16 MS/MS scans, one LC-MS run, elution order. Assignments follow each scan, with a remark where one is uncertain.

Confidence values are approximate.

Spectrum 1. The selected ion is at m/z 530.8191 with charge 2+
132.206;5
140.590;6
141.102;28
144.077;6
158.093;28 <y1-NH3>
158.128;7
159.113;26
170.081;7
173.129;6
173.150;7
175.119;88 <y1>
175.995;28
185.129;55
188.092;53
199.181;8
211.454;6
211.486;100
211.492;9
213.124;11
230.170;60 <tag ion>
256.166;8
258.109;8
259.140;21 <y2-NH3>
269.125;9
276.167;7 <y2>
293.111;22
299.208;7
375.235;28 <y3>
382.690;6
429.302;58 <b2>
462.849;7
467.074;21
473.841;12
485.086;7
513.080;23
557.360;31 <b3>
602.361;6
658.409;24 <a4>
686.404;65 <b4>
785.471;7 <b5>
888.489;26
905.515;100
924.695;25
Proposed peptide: K(tmt)AQEVTR
How sure: 55%
Also possible: none

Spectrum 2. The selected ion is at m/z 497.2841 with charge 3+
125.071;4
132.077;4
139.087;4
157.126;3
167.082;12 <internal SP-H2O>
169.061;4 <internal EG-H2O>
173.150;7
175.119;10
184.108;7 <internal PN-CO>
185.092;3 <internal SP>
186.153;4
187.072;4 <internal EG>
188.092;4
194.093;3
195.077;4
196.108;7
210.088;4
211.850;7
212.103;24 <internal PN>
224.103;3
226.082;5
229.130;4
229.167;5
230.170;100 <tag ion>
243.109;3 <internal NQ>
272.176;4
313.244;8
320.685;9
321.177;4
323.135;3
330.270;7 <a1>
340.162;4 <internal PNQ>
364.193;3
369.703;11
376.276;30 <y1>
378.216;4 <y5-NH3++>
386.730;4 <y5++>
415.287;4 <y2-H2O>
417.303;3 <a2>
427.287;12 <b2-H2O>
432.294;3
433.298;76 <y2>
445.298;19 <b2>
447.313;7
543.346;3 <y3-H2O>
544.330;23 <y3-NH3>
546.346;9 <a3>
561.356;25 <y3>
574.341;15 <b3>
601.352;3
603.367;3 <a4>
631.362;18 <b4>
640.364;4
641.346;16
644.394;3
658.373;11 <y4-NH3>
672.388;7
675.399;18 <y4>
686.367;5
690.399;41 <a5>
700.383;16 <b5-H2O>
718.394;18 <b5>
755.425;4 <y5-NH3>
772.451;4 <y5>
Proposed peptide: K(tmt)SEGSPNQGK(tmt)
How sure: 90%
Also possible: (tmt)-KSEGSPNQGK(tmt) (10%)

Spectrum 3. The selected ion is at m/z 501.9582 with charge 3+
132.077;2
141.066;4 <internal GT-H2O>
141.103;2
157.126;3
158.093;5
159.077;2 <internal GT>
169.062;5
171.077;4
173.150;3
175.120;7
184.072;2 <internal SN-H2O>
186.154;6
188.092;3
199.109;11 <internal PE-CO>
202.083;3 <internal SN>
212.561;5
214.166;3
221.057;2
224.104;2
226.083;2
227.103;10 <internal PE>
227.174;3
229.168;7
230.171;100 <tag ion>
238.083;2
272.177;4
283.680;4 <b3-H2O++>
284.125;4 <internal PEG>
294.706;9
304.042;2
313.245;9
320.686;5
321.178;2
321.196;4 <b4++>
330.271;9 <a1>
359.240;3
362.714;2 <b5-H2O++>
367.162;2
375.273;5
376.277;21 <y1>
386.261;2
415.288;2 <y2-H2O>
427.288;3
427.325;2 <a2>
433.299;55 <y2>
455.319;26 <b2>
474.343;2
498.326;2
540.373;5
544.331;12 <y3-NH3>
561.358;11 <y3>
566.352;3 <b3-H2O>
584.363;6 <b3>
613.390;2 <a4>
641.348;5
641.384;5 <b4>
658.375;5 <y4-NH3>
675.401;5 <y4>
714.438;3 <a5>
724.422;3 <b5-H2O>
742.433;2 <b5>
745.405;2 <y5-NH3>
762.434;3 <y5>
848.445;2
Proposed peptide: K(tmt)PEGTSNQGK(tmt)
How sure: 95%
Also possible: none

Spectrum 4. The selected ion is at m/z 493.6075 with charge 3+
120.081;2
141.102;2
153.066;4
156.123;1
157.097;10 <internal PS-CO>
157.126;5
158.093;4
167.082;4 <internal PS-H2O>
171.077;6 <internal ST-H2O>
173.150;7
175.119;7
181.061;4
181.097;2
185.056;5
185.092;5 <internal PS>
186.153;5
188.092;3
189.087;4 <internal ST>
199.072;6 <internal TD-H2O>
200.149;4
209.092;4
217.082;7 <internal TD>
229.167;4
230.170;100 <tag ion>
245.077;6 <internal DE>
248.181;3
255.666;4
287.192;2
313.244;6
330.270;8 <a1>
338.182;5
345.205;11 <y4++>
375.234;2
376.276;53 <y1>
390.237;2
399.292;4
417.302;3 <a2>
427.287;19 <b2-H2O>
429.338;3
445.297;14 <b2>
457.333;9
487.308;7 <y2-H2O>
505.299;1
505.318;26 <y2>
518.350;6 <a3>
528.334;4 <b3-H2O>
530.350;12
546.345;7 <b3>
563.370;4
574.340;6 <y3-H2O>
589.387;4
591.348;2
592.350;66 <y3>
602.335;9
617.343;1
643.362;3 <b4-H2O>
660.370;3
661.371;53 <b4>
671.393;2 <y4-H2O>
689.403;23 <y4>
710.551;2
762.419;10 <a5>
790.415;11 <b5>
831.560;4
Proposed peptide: K(tmt)STDEPSEK(tmt)
How sure: 95%
Also possible: none

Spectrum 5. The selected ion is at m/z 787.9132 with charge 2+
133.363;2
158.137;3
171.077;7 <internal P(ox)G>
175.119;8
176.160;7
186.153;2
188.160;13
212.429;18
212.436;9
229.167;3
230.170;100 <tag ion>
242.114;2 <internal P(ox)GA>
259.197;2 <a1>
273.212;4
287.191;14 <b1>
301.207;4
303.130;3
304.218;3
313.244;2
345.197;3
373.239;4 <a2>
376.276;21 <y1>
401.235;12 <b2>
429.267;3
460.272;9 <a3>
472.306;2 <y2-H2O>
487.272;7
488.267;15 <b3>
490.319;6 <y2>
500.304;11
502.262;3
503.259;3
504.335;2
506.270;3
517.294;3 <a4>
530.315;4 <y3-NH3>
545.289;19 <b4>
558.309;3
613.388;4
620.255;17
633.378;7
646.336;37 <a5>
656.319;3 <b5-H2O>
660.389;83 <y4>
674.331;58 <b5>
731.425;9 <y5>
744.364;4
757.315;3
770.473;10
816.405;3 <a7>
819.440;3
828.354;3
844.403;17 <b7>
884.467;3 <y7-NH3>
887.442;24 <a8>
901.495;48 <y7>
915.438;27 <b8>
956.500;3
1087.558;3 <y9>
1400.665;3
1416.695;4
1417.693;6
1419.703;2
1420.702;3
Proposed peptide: (tmt)-GNSGEP(ox)GAP(ox)GNK(tmt)
How sure: 75%
Also possible: none

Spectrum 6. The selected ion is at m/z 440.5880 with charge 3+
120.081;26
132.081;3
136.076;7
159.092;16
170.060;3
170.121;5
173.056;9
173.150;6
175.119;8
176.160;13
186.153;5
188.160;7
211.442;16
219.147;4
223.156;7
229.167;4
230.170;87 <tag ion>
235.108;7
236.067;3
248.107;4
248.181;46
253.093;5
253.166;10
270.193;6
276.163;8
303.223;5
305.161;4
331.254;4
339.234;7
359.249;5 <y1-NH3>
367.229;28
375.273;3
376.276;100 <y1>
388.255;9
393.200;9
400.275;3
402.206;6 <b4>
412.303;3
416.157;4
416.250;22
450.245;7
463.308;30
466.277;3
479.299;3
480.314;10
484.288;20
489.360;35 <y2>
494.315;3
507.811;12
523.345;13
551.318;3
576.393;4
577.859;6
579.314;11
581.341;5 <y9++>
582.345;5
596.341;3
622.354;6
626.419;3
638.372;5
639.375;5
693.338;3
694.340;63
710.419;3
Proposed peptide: ASRSAAESALK(tmt)
How sure: 50%
Also possible: none

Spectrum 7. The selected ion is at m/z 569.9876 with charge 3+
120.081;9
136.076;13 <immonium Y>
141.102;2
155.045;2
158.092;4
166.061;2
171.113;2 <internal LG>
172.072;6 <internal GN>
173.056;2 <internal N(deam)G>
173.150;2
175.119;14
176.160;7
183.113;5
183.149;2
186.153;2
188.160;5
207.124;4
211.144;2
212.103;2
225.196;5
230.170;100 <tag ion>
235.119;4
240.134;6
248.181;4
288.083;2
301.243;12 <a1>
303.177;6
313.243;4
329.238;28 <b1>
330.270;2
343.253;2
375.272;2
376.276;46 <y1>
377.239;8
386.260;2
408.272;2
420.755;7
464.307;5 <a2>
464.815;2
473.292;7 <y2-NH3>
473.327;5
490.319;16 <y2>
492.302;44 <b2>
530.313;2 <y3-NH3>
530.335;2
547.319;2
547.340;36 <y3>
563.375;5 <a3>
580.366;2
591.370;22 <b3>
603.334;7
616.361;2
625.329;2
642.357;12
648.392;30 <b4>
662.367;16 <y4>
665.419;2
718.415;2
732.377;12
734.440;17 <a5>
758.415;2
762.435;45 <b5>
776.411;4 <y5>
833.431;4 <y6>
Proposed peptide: (tmt)-VYVGNLGNN(deam)GNK(tmt)
How sure: 99%
Also possible: none

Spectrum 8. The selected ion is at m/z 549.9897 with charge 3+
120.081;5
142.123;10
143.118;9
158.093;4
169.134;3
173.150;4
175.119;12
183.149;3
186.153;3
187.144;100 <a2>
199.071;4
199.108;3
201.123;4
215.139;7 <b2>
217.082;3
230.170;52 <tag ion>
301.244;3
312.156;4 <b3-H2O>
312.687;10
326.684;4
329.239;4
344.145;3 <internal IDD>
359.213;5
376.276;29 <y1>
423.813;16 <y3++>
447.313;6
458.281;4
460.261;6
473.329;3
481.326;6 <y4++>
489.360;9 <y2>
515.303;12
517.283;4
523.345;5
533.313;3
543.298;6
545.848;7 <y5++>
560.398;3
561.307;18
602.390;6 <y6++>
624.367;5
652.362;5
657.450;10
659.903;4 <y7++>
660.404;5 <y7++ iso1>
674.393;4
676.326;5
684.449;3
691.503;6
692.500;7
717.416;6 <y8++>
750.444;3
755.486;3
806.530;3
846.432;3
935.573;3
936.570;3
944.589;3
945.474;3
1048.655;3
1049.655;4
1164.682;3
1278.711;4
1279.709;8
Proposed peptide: TIDDLEDK(tmt)LK(tmt)
How sure: 99%
Also possible: none

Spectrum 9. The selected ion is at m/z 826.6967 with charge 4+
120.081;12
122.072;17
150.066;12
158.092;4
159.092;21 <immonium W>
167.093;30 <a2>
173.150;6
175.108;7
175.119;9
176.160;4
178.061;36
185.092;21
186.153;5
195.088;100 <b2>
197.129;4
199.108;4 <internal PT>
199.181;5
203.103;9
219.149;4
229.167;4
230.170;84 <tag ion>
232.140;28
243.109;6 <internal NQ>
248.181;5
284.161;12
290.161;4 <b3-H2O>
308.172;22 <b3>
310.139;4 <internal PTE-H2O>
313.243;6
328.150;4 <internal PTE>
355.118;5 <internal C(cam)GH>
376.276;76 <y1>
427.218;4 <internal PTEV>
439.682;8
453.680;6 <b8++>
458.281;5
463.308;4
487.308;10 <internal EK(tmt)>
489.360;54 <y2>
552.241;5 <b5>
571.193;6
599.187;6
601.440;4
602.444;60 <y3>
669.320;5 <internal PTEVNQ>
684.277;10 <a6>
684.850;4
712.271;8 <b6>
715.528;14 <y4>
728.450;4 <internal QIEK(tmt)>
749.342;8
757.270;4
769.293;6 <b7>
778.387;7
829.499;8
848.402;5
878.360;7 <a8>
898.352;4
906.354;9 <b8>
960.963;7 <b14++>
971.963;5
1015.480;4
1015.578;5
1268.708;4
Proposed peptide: GHIEDC(cam)GHWTQIEK(tmt)PTEVNQILIK(tmt)
How sure: 90%
Also possible: none

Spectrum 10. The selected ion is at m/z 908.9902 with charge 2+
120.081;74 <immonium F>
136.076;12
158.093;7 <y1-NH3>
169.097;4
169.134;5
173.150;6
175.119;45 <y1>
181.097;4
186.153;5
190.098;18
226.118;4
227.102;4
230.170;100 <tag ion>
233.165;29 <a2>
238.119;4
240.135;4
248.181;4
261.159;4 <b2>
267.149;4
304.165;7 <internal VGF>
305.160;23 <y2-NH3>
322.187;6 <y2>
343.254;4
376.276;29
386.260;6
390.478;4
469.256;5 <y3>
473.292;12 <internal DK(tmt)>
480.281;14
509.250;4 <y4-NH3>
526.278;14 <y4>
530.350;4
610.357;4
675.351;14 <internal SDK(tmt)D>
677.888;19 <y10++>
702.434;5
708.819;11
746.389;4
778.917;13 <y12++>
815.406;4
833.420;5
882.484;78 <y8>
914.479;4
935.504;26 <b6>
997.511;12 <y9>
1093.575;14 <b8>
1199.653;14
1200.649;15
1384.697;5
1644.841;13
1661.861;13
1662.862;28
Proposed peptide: FISDK(tmt)DASVVGFFR
How sure: 99%
Also possible: none

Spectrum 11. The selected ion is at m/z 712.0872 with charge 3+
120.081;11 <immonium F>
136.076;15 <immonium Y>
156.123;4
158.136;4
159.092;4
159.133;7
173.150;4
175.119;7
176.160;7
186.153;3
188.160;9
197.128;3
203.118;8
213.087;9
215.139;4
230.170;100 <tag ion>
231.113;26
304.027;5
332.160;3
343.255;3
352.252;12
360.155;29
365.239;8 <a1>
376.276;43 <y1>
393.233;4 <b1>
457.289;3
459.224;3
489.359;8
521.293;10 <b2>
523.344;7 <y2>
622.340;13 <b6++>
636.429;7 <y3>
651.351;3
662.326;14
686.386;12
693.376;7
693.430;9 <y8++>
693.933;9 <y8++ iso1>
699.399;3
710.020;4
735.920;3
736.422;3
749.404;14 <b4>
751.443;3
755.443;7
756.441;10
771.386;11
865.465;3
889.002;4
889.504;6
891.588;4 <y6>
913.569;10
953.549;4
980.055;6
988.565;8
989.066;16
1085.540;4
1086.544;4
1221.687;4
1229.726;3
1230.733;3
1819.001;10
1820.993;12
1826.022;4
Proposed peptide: (tmt)-YQLDK(tmt)DGVVLFK(tmt) with a sodium ion in place of a proton (+21.982 Da); the site is not settled
How sure: 90%
Also possible: none

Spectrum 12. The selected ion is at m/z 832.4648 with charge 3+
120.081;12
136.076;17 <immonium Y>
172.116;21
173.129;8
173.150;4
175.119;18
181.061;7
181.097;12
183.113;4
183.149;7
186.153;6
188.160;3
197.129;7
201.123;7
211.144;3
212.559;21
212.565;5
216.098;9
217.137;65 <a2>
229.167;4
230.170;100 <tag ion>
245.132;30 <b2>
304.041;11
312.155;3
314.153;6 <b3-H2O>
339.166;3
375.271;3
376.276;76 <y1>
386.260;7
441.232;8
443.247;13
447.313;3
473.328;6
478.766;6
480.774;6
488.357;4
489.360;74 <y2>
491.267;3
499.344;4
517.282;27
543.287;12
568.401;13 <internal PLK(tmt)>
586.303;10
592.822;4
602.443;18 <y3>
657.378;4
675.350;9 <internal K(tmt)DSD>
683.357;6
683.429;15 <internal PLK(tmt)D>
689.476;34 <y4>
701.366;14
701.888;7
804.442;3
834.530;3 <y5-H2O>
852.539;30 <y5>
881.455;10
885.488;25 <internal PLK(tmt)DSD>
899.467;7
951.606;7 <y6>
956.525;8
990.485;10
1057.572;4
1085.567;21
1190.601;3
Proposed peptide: MLSQPLK(tmt)DSDAEVYSIIK(tmt)
How sure: 90%
Also possible: none

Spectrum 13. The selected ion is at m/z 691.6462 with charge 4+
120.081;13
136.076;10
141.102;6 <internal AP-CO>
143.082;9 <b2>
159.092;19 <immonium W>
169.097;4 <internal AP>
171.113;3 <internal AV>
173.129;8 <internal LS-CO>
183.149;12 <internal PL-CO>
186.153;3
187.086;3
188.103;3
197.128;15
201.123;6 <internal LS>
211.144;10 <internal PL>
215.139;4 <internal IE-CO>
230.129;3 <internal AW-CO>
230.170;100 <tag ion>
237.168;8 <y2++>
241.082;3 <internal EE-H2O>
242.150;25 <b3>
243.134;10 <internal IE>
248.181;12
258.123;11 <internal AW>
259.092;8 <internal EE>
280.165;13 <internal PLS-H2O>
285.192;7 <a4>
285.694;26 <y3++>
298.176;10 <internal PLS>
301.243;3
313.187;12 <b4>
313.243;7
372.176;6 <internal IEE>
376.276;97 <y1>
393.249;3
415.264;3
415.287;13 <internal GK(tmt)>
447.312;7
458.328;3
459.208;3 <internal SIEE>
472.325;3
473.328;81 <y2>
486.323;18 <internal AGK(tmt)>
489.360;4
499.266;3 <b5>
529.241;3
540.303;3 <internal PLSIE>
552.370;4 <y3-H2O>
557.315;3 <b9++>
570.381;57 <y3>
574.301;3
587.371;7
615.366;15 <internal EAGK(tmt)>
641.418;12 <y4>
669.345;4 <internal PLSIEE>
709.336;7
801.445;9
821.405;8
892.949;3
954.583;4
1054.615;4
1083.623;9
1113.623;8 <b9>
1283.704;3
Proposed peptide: AAVAWEAGK(tmt)PLSIEEIEVAPPK(tmt)
How sure: 90%
Also possible: none

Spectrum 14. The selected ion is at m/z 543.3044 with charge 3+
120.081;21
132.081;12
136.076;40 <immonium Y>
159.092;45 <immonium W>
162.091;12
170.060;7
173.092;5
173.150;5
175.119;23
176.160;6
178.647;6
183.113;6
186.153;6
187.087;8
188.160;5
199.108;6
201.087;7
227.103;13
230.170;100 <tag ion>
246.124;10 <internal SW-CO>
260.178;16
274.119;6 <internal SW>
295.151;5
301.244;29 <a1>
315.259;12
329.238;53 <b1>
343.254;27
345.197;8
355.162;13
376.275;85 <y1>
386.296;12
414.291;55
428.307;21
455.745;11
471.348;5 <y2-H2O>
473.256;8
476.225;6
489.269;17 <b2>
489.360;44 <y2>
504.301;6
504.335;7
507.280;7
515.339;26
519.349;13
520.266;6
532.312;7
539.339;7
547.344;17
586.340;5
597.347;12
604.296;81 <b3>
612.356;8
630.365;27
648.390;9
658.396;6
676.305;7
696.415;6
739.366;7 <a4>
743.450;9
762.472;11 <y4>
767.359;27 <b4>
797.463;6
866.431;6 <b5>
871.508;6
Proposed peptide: (tmt)-VC(cam)N(deam)YVSWIK(tmt)
How sure: 99%
Also possible: none

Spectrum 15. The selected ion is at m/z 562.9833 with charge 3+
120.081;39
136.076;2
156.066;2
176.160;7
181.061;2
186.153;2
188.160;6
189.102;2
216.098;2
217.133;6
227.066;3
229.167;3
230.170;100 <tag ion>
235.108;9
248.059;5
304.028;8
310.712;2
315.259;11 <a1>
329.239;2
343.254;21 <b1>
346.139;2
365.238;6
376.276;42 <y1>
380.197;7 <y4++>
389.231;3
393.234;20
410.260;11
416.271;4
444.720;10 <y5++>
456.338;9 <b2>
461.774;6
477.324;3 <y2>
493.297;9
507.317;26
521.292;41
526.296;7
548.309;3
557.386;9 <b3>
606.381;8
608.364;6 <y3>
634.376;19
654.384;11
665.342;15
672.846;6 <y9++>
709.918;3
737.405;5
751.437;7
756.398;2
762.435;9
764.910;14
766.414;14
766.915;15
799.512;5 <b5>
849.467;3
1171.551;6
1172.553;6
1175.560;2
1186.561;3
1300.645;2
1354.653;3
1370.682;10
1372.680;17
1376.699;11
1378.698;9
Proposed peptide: (tmt)-LITLEEEMTK(tmt) and a sodium ion in place of a proton (+21.982 Da), position not fixed by the fragments
How sure: 90%
Also possible: none

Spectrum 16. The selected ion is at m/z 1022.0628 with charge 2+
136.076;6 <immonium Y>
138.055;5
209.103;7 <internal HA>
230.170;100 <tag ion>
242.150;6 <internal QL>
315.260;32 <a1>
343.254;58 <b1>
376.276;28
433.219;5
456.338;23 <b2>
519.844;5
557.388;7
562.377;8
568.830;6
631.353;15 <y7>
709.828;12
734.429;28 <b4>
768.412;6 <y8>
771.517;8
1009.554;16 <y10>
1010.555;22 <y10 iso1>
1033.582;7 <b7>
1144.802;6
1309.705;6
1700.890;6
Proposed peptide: (tmt)-LLYDLADQLHAAVGASR as its M+1 isotope
How sure: 80%
Also possible: (tmt)-LLYDLADQ(deam)LHAAVGASR (10%)

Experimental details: The sample was taken from Mus musculus. Protein cleavage by trypsin. The peptides were measured on Q Exactive HF.